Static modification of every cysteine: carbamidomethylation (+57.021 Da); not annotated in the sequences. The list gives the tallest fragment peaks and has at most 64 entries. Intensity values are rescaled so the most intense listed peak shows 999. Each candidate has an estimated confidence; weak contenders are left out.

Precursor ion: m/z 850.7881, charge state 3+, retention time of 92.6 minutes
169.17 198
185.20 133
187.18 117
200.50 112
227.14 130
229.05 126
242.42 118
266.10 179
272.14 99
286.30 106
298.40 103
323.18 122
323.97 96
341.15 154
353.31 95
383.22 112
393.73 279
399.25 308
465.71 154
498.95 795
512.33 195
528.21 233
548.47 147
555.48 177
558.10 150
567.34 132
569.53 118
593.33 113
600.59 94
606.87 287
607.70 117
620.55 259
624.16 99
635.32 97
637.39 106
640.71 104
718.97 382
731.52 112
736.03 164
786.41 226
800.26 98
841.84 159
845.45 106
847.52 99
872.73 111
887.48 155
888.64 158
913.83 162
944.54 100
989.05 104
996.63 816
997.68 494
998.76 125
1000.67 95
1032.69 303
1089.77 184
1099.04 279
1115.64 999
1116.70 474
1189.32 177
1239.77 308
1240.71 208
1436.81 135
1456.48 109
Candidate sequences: unknown

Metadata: The sample was sourced from Methylorubrum extorquens PA1. Sample details: strain: PA1; material: bacterial cells. Enzymatic digestion was performed using trypsin. The spectra come from Orbitrap Fusion, and fragmentation was by HCD. Fragment m/z values are accurate only to about 0.5.